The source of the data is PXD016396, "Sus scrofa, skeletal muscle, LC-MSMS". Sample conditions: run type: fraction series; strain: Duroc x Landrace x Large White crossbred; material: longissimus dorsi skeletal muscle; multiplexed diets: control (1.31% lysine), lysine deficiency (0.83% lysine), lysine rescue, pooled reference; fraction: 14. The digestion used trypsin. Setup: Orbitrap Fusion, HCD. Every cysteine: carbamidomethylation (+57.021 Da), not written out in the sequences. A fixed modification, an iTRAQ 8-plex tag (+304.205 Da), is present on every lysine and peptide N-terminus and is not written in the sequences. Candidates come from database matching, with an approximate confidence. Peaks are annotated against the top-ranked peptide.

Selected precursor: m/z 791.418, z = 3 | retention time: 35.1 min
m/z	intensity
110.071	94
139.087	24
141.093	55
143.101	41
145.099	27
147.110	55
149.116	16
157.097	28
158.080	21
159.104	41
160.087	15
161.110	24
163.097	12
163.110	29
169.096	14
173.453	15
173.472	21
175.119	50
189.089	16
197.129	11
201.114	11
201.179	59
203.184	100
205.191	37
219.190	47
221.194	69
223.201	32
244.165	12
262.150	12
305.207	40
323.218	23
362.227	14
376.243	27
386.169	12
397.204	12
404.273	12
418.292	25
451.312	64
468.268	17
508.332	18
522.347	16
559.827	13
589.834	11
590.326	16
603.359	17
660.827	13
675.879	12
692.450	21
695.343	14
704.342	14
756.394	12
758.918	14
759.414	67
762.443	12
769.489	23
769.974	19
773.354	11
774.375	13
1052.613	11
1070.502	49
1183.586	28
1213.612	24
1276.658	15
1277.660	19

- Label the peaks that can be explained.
  y1 451.31, y2 522.35, y4 692.45, y8 1052.61, b1 468.27, b7 1070.50, b8 1183.59, b9++ 660.83, b10++ 704.34, b10-H2O++ 695.34, immonium H 110.07, intact tag 305.21

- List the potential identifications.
  YNNGSTELHSSSVGLAK (0.99)

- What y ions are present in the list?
  y1, y2, y4 and y8.

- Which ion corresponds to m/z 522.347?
  m/z 522.347 is due to y2, that is, the last 2 residues (AK), charge 1+.